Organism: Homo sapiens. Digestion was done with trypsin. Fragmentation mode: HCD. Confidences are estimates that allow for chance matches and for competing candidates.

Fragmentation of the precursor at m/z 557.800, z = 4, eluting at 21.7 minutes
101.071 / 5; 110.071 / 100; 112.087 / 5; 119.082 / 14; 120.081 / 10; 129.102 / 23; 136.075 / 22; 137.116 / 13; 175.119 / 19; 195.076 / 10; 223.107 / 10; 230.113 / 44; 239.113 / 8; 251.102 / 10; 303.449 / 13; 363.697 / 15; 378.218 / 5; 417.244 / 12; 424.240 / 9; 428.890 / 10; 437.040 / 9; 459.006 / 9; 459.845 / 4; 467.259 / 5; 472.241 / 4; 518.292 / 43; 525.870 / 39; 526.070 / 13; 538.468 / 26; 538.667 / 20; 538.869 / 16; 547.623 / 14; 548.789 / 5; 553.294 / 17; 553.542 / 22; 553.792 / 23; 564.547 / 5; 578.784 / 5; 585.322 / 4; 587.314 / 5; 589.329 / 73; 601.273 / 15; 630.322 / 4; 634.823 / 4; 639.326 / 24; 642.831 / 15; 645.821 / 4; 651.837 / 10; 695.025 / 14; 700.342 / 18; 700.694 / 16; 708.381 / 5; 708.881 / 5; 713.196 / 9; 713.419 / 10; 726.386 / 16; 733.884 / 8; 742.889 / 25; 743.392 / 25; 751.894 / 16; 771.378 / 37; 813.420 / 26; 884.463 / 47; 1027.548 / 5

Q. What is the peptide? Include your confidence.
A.
- KPRPPHTHSYTISHATLER 0.90

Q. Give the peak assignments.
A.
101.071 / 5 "none"; 110.071 / 100 "immonium H"; 112.087 / 5 "immonium R-17"; 119.082 / 14 "none"; 120.081 / 10 "none"; 129.102 / 23 "none"; 136.075 / 22 "immonium Y"; 137.116 / 13 "none"; 175.119 / 19 "y1"; 195.076 / 10 "none"; 223.107 / 10 "int(SY-28)"; 230.113 / 44 "none"; 239.113 / 8 "int(HT)"; 251.102 / 10 "int(SY)"; 303.449 / 13 "none"; 363.697 / 15 "y6^2"; 378.218 / 5 "none"; 417.244 / 12 "y3"; 424.240 / 9 "none"; 428.890 / 10 "none"; 437.040 / 9 "none"; 459.006 / 9 "none"; 459.845 / 4 "none"; 467.259 / 5 "b8-18^2"; 472.241 / 4 "y12^3"; 518.292 / 43 "y4"; 525.870 / 39 "none"; 526.070 / 13 "none"; 538.468 / 26 "none"; 538.667 / 20 "none"; 538.869 / 16 "none"; 547.623 / 14 "none"; 548.789 / 5 "none"; 553.294 / 17 "p-18^4"; 553.542 / 22 "p-17^4"; 553.792 / 23 "p-17^4+i"; 564.547 / 5 "none"; 578.784 / 5 "none"; 585.322 / 4 "int(PRPPH)"; 587.314 / 5 "none"; 589.329 / 73 "y5"; 601.273 / 15 "none"; 630.322 / 4 "y11-18^2"; 634.823 / 4 "none"; 639.326 / 24 "y11^2"; 642.831 / 15 "b11-18^2"; 645.821 / 4 "none"; 651.837 / 10 "b11^2"; 695.025 / 14 "none"; 700.342 / 18 "none"; 700.694 / 16 "y18^3"; 708.381 / 5 "b12^2"; 708.881 / 5 "b12^2+i"; 713.196 / 9 "none"; 713.419 / 10 "b6"; 726.386 / 16 "y6"; 733.884 / 8 "none"; 742.889 / 25 "b13-18^2"; 743.392 / 25 "p^3"; 751.894 / 16 "b13^2"; 771.378 / 37 "none"; 813.420 / 26 "y7"; 884.463 / 47 "none"; 1027.548 / 5 "y9"

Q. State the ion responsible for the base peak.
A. For m/z 110.071, the assignment is immonium H: the immonium ion of histidine.